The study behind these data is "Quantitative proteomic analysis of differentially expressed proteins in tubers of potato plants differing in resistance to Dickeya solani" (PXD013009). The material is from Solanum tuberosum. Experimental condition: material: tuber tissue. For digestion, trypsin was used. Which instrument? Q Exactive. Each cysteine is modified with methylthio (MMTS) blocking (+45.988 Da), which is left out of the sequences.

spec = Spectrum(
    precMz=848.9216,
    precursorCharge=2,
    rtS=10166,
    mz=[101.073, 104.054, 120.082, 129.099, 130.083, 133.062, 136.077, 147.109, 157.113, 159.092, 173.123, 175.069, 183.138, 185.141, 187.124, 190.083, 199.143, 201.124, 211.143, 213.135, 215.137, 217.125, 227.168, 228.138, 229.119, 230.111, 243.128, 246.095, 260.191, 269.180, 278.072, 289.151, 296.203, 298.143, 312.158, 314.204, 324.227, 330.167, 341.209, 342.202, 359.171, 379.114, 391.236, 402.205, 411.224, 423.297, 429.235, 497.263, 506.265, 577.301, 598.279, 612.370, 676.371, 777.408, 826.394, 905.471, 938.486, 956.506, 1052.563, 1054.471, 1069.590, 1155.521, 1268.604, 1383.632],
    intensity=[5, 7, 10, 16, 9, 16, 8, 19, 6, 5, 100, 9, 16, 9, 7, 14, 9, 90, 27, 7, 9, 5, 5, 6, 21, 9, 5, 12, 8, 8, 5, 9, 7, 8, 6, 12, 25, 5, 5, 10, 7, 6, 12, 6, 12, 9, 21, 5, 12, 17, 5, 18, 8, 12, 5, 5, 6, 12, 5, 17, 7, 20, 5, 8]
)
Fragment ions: 104.054 is imm(M), 201.124 is b(2)+, 312.158 is internal-DLT-H2O, 314.204 is b(3)+, 330.167 is internal-DLT, 342.202 is internal-LLD, 391.236 is y(3)+, 411.224 is b(4)-H2O+, 429.235 is b(4)+, 506.265 is y(4)+, 577.301 is y(5)+, 676.371 is y(6)+, 905.471 is y(8)+, 1054.471 is y(9)+, 1155.521 is y(10)+, 1268.604 is y(11)+, 1383.632 is y(12)+
Top hit: SLLDLTCQTVADMIK
ID confidence: high
Elemental formula: C71H125N17O24S3; Monoisotopic mass: 1695.8246 Da; Matched intensity: 33%; Backbone bonds with an ion: 10 of 14; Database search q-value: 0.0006; Neutral mass: 1695.829 Da; Residues whose order the peaks leave open: S1-L2, Q8-T9, M13-K15